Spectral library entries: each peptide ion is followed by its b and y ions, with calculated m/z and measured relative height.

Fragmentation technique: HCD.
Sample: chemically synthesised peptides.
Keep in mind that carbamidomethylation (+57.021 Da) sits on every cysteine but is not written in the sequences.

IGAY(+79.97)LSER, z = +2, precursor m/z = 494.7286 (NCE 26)
171.113	170	b2+
175.119	50	y1+
242.150	50	b3+
304.162	20	y2+
391.194	120	y3+
409.676	260	y6++
438.187	440	y7++
485.180	80	b4+
504.278	160	y4+
598.264	20	b5+
747.307	210	y5+
818.344	290	y6+
875.366	999	y7+

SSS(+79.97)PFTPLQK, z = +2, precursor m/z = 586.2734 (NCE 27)
147.113	190	y1+
175.071	250	b2+
275.171	110	y2+
342.070	200	b3+
388.255	50	y3+
415.742	689	y7++
485.308	929	y4+
499.241	50	y8++
542.757	20	y9++
586.356	999	y5+
687.239	40	b6+
733.424	290	y6+
830.477	829	y7+
997.475	50	y8+
1025.434	10	b9+

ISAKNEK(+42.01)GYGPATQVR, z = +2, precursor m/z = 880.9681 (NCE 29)
175.119	200	y1+
201.123	40	b2+
274.187	50	y2+
400.255	50	b4+
402.246	90	y3+
503.294	140	y4+
514.298	160	b5+
643.341	170	b6+
671.383	280	y6+
728.405	739	y7+
745.392	430	y13++
780.910	380	y14++
813.446	200	b7+
824.426	400	y15++
870.468	60	b8+
891.468	320	y8+
948.490	999	y9+
1033.531	110	b9+
1090.553	50	b10+
1118.595	549	y10+
1247.638	440	y11+
1361.681	779	y12+
1586.817	40	b15+

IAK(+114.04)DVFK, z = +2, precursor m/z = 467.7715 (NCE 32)
147.113	280	y1+
185.128	230	b2+
294.181	240	y2+
375.711	20	y5++
393.250	190	y3+
411.229	120	y6++
427.266	80	b3+
508.277	260	y4+
542.293	40	b4+
641.362	40	b5+
750.414	559	y5+
788.430	20	b6+
821.452	999	y6+

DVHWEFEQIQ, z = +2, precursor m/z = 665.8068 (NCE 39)
147.076	250	y1+
215.103	20	b2+
260.160	50	y2+
334.145	140	b5++
352.162	999	b3+
407.680	20	b6++
472.201	30	b7++
538.241	330	b4+
667.283	679	b5+
814.352	400	b6+
943.394	320	b7+
1071.453	160	b8+

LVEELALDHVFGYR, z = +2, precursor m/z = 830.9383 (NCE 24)
175.119	90	y1+
213.160	280	b2+
338.182	40	y2+
342.202	130	b3+
395.204	230	y3+
471.245	400	b4+
539.277	70	y9++
542.272	410	y4+
584.329	170	b5+
595.819	160	y10++
641.341	190	y5+
655.366	320	b6+
660.341	310	y11++
724.862	999	y12++
768.450	140	b7+
774.396	300	y13++
778.399	599	y6+
883.477	80	b8+
893.426	819	y7+
1006.510	799	y8+
1020.536	130	b9+
1077.548	859	y9+
1119.604	270	b10+
1190.632	410	y10+
1266.673	120	b11+
1319.674	200	y11+
1323.694	50	b12+
1448.717	360	y12+
1486.758	150	b13+

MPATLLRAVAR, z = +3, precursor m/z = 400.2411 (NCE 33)
175.119	150	y1+
246.156	20	y2+
343.227	20	y6++
345.224	10	y3+
399.769	50	y7++
416.262	50	y4+
450.293	300	y8++
485.811	689	y9++
534.338	999	y10++

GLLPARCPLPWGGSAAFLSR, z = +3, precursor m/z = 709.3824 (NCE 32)
171.113	150	b2+
175.119	64	y1+
284.197	86	b3+
375.235	21	y3+
433.239	75	b8++
489.781	54	b9++
522.303	107	y4+
526.270	21	y10++
538.308	21	b10++
574.796	354	y11++
593.341	118	y5+
608.388	11	b6+
631.338	21	y12++
664.378	97	y6+
751.410	97	y7+
768.419	86	b7+
808.431	236	y8+
837.930	21	y15++
865.453	870	y9+
873.449	43	y16++
921.975	999	y17++
978.555	430	b9+
1051.532	269	y10+
1148.585	537	y11+
1358.722	11	y13+